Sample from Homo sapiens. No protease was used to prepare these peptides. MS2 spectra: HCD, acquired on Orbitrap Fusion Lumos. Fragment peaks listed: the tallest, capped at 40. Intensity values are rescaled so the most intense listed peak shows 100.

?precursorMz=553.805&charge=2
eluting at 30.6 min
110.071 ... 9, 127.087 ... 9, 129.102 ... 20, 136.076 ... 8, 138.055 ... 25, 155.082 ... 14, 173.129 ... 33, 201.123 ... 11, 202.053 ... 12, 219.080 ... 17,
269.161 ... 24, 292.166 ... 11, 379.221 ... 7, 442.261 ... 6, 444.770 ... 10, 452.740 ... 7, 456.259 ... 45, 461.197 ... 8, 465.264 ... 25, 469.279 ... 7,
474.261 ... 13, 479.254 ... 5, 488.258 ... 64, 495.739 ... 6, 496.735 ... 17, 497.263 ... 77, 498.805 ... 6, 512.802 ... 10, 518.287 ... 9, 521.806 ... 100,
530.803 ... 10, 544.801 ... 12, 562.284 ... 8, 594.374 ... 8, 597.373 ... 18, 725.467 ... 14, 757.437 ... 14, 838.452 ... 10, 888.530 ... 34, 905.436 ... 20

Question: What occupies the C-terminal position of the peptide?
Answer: That is leucine or isoleucine (L/I).

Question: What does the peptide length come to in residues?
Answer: The peptide has 9 residues.

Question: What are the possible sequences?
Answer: AM(ox)YKKSLHI
Confidence: very high

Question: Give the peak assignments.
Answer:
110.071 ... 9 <immonium H>, 127.087 ... 9 <unassigned>, 129.102 ... 20 <unassigned>, 136.076 ... 8 <immonium Y>, 138.055 ... 25 <unassigned>, 155.082 ... 14 <b2-64>, 173.129 ... 33 <unassigned>, 201.123 ... 11 <unassigned>, 202.053 ... 12 <unassigned>, 219.080 ... 17 <b2>,
269.161 ... 24 <y2>, 292.166 ... 11 <unassigned>, 379.221 ... 7 <unassigned>, 442.261 ... 6 <unassigned>, 444.770 ... 10 <y7^2+>, 452.740 ... 7 <unassigned>, 456.259 ... 45 <unassigned>, 461.197 ... 8 <unassigned>, 465.264 ... 25 <unassigned>, 469.279 ... 7 <y4>,
474.261 ... 13 <unassigned>, 479.254 ... 5 <b8-18^2+>, 488.258 ... 64 <b8^2+>, 495.739 ... 6 <unassigned>, 496.735 ... 17 <unassigned>, 497.263 ... 77 <unassigned>, 498.805 ... 6 <unassigned>, 512.802 ... 10 <unassigned>, 518.287 ... 9 <y8^2+>, 521.806 ... 100 <precursor-64^2+>,
530.803 ... 10 <unassigned>, 544.801 ... 12 <precursor-18^2+>, 562.284 ... 8 <unassigned>, 594.374 ... 8 <unassigned>, 597.373 ... 18 <y5>, 725.467 ... 14 <y6>, 757.437 ... 14 <unassigned>, 838.452 ... 10 <b7>, 888.530 ... 34 <y7>, 905.436 ... 20 <unassigned>

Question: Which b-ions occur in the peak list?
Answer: b2, b7 and b8.

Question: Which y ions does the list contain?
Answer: y2, y4, y5, y6, y7 and y8.